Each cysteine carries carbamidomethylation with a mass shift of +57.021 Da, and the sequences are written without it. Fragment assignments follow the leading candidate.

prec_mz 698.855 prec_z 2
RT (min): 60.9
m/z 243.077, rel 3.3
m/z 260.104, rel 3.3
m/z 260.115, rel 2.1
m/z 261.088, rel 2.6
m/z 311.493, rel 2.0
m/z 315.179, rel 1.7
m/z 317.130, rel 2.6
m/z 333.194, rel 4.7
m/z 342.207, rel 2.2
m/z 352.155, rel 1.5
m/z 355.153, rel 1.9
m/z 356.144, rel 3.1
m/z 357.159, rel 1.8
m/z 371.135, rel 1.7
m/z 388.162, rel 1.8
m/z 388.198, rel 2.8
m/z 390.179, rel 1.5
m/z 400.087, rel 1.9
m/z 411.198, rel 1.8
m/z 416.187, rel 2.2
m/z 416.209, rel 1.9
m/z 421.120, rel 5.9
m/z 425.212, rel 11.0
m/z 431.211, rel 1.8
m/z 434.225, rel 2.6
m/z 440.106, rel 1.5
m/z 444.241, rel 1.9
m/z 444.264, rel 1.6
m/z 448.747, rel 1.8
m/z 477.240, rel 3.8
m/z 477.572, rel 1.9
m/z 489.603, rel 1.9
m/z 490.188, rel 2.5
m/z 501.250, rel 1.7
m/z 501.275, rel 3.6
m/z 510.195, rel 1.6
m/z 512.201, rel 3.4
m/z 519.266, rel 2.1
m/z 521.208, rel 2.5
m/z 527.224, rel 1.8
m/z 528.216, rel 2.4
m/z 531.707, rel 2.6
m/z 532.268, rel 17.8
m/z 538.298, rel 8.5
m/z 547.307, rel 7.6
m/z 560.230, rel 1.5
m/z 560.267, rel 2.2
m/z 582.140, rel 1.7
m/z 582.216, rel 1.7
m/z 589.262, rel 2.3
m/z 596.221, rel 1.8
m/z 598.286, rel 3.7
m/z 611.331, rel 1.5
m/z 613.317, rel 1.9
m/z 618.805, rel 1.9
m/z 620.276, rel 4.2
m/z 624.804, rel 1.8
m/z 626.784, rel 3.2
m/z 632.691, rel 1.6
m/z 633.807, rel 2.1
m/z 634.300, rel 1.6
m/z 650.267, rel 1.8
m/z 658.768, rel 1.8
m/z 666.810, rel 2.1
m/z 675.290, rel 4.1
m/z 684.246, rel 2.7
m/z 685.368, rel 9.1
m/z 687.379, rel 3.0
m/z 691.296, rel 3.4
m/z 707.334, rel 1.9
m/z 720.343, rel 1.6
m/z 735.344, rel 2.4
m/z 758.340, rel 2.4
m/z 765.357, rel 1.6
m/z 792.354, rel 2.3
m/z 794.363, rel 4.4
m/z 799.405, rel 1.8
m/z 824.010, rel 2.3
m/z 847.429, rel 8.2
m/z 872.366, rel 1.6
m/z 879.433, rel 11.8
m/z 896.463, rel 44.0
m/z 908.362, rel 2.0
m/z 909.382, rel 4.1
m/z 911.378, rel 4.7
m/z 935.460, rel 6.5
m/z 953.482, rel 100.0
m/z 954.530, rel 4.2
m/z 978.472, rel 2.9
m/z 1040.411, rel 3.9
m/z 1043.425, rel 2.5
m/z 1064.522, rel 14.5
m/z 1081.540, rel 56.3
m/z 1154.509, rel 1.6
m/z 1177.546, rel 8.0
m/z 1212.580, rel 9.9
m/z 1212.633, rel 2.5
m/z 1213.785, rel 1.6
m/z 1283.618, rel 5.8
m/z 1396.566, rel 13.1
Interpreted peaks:
425.212  y3 +SYR
538.298  y4 +I
685.368  y5 +F
799.405  y6 +N
896.463  y7 +P
953.482  y8 +G
477.240  y8^2
1081.540  y9 +Q
1212.580  y10 +M
1283.618  y11 +A
501.250  b5
879.433  y7-NH3
935.460  y8-H2O
1064.522  y9-NH3
532.268  y9-H2O^2
598.286  y10-NH3^2
633.807  y11-NH3^2
260.104  internal MQ
317.130  internal MQG
388.162  internal AMQG
Ranking:
1) IAMQGPNFISYR (confident, 99%)
Calculated mass: 1395.6969 Da
Explained intensity: 59%
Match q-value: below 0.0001

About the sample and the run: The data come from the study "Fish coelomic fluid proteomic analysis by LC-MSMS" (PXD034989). Digestion protease: trypsin. Instrument of acquisition: timsTOF Pro.